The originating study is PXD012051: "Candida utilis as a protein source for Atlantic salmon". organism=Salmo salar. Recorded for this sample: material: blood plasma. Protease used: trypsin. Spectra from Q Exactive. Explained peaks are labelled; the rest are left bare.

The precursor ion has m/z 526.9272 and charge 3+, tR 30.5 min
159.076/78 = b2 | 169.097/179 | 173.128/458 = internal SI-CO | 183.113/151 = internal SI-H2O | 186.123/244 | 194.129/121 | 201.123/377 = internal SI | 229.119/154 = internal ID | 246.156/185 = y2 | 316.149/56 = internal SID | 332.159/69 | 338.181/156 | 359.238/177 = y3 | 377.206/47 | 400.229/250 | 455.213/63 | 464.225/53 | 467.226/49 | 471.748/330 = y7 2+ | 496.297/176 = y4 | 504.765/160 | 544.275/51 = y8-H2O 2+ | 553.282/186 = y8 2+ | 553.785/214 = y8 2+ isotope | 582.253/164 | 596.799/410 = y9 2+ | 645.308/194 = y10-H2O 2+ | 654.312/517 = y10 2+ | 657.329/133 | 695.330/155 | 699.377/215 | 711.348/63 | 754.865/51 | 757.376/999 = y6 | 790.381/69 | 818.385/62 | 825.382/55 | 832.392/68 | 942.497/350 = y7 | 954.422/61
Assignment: ASIDSYK[Carbamidomethyl]TC[Carbamidomethyl]HLAR
Posterior probability: 90%
Molecular formula: C66H107N21O22S
Precursor mass error: -1.4 ppm
Intensity explained: 67%
Backbone bonds with an ion: 9 of 12
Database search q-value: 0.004
Precursor neutral mass: 1577.760 Da
Order not shown by the fragments: A1-S2, T8-C9, A12-R13